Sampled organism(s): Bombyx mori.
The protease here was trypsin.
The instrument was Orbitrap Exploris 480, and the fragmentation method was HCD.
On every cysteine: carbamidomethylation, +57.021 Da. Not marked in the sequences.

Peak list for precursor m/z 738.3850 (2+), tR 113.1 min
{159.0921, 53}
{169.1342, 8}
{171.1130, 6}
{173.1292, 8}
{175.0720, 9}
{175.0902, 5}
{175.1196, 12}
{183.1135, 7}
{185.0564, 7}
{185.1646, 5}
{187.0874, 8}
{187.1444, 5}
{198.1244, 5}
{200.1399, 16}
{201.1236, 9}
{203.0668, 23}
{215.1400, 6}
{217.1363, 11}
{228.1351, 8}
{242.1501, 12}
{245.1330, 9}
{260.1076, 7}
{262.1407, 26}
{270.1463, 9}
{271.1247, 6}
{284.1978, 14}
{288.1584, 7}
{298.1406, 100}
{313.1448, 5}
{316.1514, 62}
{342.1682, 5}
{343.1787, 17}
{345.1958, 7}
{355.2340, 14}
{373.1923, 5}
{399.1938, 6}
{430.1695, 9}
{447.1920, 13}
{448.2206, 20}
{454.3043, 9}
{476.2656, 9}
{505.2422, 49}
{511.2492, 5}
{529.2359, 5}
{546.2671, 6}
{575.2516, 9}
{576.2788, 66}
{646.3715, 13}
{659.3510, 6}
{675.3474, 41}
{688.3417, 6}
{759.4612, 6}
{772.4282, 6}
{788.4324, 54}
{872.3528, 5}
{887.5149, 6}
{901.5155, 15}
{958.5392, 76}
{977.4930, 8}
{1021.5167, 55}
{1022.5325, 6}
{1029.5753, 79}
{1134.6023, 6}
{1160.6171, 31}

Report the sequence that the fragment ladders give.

The precursor is at m/z 738.3850, its charge is 2+, and its neutral mass is 1474.755 Da.

The y series is read from the C-terminus and starts from water plus a proton (19.018):
y2 262.1407: +243.1229 = maybe D + K, or R + S; order not shown
y3 448.2206: +186.0799 = W
y4 505.2422: +57.0216 = G
y5 576.2788: +71.0366 = A
y6 675.3474: +99.0686 = V
y7 788.4324: +113.0850 = L/I
y8 901.5155: +113.0831 = L/I
y9 958.5392: +57.0237 = G
y10 1029.5753: +71.0361 = A
y11 1160.6171: +131.0418 = M
What remains between the final y ion and the whole peptide (MH+)? 315.15 = an unassigned stretch

b series from the N-terminal end, starting value H+ (1.007):
b2 203.0668: +202.0595 = maybe A + M, or D + S; order not shown
b3 316.1514: +113.0846 = L/I
b4 447.1920: +131.0406 = M
b? 575.2516: +128.0596 = maybe Q, or A + G; order not shown
b? 688.3417: +113.0901 = L/I

Result: {202.0595}LMAGLLVAGW{243.1229}, incomplete where a mass is shown. Each L may be isoleucine.

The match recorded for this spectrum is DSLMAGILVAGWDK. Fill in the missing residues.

- DS: calculated 202.059, observed 202.0595
- DK: calculated 243.122, observed 243.1229
Peptide mass: 1474.749 Da (calculated).

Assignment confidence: high, 99%
Peaks accounted for: 159.09: imm W; 171.11: internal-GI; 173.13: internal-SL-CO; 175.07: a2; 183.11: internal-SL-H2O; 185.06: b2-H2O; 201.12: internal-SL; 203.07: b2; 217.14: internal-LM-CO; 228.14: internal-VAG; 242.15: internal-AGI; 245.13: internal-LM; 260.11: internal-MAG; 262.14: y2; 284.20: internal-GIL; 288.16: a3; 298.14: b3-H2O; 316.15: b3; 355.23: internal-AGIL; 373.19: internal-LMAG; 447.19: b4; 448.22: y3; 505.24: y4; 575.25: b6; 576.28: y5; 675.35: y6; 688.34: b7; 788.43: y7; 901.52: y8; 958.54: y9; 1029.58: y10; 1160.62: y11